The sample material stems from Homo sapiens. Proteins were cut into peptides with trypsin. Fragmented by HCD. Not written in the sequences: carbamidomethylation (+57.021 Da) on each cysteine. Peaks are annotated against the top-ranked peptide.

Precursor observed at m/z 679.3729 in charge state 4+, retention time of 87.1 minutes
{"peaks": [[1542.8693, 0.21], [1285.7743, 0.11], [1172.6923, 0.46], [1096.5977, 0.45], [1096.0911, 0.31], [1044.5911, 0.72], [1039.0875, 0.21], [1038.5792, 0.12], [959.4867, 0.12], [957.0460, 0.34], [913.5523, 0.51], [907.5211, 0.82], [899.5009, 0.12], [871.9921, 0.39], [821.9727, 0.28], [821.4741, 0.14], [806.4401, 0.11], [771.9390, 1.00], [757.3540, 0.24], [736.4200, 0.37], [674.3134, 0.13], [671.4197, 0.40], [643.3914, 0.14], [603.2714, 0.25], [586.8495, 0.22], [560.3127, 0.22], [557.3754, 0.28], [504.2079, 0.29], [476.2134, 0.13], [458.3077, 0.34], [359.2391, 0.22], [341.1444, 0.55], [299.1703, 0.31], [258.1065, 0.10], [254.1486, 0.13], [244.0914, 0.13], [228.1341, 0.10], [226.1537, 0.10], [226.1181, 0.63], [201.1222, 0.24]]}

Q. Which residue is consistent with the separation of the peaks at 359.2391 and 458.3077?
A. The separation is 99.0686, consistent with valine (V) at residue mass 99.0684.

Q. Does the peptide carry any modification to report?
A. None.

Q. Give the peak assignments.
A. 359.2391 [y3+]; 458.3077 [y4+]; 557.3754 [y5+]; 671.4197 [y6+]; 913.5523 [y8+]; 1044.5911 [y9+]; 1172.6923 [y10+]; 586.8495 [y10++]; 1285.7743 [y11+]; 643.3914 [y11++]; 736.4200 [y13++]; 1542.8693 [y14+]; 771.9390 [y14++]; 821.4741 [y15++]; 871.9921 [y16++]; 907.5211 [y17++]; 957.0460 [y18++]; 1038.5792 [y19++]; 1096.0911 [y20++]; 299.1703 [b3+]; 201.1222 [internal TV]; 226.1181 [internal PQ]; 228.1341 [internal LN]; 244.0914 [internal QD]; 258.1065 [internal ADA]; 341.1444 [internal PQD]; 504.2079 [internal PQDY]; 603.2714 [internal PQDYV]; 674.3134 [internal PQDYVA]; 1039.0875 [y19++ iso1]; 1096.5977 [y20++ iso1]

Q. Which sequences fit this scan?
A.
1) ALNPQDYVATVADALKMNKNVVLAR: 99%

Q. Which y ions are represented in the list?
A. y3, y4, y5, y6, y8, y9, y10, y11, y13, y14, y15, y16, y17, y18, y19 and y20.

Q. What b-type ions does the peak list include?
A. b3.

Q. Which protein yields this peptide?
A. Solute carrier family 12 member 9 (SLC12A9, Q9BXP2), residues 677 to 701.

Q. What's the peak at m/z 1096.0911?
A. The identity of the m/z 1096.0911 peak is y20++: the last 20 residues (DYVATVADALKMNKNVVLAR), charge 2+.